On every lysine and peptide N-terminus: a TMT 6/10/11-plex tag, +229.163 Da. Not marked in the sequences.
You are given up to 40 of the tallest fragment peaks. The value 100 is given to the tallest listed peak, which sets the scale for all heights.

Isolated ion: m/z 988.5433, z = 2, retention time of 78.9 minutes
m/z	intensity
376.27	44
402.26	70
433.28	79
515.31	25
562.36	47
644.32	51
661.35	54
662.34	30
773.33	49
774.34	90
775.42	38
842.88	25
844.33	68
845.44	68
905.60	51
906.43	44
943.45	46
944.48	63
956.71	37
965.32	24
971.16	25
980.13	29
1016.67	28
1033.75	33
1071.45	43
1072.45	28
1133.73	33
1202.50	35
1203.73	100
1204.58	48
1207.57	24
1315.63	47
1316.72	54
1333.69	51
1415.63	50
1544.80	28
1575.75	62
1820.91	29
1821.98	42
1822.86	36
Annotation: 376.27 (y1 +K), 433.28 (y2 +G), 562.36 (y3 +E), 661.35 (y4 +V), 774.34 (y5 +L), 905.60 (y6 +M), 1033.75 (y7 +Q), 1203.73 (y9 +AV), 402.26 (b2 +GD), 515.31 (b3 +L), 644.32 (b4 +E), 773.33 (b5 +E), 844.33 (b6 +A), 943.45 (b7 +V), 1071.45 (b8 +Q), 1202.50 (b9 +M), 1315.63 (b10 +L), 1016.67 (y7-NH3), 662.34 (y4 isotope), 775.42 (y5 isotope), 1072.45 (b8 isotope), 1204.58 (y9 isotope)
Best candidate: GDLEEAVQMLVEGK - confident, 99%
Theoretical neutral mass: 1975.0702 Da
Backbone bonds with an ion: 12 of 13
Organism: Homo sapiens

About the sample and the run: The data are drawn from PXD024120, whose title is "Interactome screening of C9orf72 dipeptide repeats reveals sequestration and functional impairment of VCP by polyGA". The sample material stems from Homo sapiens. Digestion of the proteins employed trypsin. The spectra come from Orbitrap Fusion Lumos, and fragmentation was by CID. Fragment m/z values are accurate only to about 0.5.